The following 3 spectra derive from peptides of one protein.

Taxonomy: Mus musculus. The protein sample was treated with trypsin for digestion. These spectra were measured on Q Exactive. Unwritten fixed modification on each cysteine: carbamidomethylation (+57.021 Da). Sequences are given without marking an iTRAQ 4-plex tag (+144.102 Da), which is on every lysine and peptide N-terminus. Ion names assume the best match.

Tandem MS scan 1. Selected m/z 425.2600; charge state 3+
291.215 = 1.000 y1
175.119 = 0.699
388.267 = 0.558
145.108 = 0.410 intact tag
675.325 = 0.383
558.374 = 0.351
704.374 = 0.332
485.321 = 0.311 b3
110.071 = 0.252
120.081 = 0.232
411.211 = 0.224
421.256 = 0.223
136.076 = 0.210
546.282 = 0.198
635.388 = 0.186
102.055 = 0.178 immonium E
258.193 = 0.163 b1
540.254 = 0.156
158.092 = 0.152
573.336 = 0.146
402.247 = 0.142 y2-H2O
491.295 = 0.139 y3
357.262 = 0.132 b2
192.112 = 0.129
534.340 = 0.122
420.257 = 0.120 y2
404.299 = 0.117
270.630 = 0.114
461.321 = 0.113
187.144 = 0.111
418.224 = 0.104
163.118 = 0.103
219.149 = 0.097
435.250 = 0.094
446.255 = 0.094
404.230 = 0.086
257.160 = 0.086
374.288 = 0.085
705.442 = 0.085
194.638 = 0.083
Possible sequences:
  LVQLGQAEK 0.99

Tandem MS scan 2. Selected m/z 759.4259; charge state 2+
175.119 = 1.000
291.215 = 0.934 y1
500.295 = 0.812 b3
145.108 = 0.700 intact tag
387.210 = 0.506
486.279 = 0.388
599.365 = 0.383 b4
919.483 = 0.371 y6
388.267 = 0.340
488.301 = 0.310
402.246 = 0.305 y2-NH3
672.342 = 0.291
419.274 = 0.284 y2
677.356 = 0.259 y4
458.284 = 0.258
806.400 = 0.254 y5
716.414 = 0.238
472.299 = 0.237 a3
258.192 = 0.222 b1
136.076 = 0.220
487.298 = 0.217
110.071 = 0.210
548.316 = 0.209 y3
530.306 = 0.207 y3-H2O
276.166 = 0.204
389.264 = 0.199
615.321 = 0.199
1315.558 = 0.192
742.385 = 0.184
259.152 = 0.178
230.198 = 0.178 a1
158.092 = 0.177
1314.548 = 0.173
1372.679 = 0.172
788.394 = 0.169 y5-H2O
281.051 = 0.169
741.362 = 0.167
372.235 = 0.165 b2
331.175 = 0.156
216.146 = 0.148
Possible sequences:
  LNQVLEEEQK 0.99

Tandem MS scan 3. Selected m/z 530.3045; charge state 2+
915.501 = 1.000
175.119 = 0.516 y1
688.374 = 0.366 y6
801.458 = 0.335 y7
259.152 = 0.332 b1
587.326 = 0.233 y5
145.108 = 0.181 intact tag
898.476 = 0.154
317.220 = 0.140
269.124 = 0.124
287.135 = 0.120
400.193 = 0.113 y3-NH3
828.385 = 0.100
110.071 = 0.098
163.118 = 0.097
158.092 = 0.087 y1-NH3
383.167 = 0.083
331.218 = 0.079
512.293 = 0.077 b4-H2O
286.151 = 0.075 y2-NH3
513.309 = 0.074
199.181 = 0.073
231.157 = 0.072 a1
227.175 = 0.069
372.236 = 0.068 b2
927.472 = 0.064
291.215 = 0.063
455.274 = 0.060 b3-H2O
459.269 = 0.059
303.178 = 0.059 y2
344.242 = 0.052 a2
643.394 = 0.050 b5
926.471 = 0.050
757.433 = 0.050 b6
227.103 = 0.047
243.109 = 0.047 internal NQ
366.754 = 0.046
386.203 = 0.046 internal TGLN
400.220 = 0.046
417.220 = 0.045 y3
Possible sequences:
  NLTGLNQR 0.99

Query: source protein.
Ubiquinone biosynthesis protein COQ9, mitochondrial (Coq9, Q8K1Z0).

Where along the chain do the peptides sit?
LNQVLEEEQK (152-161), LVQLGQAEK (162-170), NLTGLNQR (305-312).

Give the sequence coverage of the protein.
27 of 313 residues, which is 9%.